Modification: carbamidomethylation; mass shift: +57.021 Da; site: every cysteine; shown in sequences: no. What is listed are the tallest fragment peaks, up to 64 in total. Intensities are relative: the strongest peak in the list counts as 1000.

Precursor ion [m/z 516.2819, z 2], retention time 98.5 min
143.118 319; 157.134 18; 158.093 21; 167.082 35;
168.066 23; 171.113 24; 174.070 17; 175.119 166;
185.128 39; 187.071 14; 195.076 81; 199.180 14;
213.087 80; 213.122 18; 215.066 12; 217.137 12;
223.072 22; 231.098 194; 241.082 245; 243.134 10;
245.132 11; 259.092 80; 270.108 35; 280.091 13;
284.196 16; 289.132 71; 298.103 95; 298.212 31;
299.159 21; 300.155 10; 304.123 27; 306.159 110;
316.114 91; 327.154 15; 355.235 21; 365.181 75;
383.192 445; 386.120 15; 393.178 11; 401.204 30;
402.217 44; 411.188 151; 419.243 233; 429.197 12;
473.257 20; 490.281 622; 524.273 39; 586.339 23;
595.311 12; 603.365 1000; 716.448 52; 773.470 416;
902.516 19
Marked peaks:
ion	m/z
y1 +R	175.119
y2 +M	306.159
y3 +L	419.243
y4 +A	490.281
y5 +L	603.365
y6 +I	716.448
y7 +G	773.470
y8 +E	902.516
b2 +EE	259.092
b3 +G	316.114
b4 +I	429.197
y1-NH3	158.093
y2-NH3	289.132
y3-NH3	402.217
y4-NH3	473.257
y5-NH3	586.339
b2-H2O	241.082
b3-H2O	298.103
b4-H2O	411.188
b5-H2O	524.273
b6-H2O	595.311
a2	231.098
a4	401.204
int GI-CO	143.118
int LA-CO	157.134
int GI	171.113
int LA	185.128
int EG	187.071
int LM-CO	217.137
int LM	245.132
int GIL	284.196
int ILA	298.212
int EGI	300.155
int GILA	355.235
Sequences that fit:
* EEGILALMR (99%)
Molecular formula: C44H78N12O14S | Monoisotopic mass: 1030.5481 Da | Matched intensity: 81% | Measured neutral mass: 1030.549 Da | Termini: one end was not made by the enzyme

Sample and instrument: Taxon: Bos taurus. For digestion, trypsin was used. Instrument used: Q Exactive HF. Fragmentation used: HCD.